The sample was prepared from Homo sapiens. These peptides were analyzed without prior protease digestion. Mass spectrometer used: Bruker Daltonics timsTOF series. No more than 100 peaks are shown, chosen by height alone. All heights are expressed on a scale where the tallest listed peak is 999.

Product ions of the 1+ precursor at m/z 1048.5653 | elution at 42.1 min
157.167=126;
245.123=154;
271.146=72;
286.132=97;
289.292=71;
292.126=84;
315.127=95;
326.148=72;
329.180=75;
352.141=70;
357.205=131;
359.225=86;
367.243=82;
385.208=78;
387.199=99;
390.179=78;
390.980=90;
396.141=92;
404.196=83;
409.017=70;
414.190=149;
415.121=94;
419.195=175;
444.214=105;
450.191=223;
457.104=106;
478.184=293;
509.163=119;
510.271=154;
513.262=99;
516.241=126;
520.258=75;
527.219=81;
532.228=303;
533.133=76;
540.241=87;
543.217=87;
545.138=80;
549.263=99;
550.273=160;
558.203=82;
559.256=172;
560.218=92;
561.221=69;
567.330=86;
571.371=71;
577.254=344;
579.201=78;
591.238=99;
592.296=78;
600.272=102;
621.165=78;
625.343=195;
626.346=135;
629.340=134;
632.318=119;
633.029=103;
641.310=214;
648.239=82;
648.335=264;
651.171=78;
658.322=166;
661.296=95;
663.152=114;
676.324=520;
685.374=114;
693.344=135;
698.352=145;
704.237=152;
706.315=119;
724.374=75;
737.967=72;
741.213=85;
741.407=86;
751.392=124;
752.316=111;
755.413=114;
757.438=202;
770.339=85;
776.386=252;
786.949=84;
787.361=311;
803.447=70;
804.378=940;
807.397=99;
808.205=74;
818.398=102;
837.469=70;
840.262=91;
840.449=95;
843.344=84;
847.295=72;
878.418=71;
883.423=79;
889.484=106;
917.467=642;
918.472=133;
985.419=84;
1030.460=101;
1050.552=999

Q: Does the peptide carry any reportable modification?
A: No.

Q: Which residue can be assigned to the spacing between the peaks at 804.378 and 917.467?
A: Spacing 113.089 -> leucine or isoleucine (L/I), residue mass 113.084.

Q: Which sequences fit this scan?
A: YQGEVVQIL
Chance of being right: 0.99

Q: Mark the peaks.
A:
571.37: y5
757.44: y7 +GE
292.13: b2 +YQ
478.18: b4 +GE
577.25: b5 +V
676.32: b6 +V
804.38: b7 +Q
917.47: b8 +I
658.32: b6-H2O
787.36: b7-NH3
450.19: a4
549.26: a5
648.34: a6
776.39: a7
286.13: internal-GEV
315.13: internal-QGE
385.21: internal-GEVV
414.19: internal-QGEV
918.47: b8 13C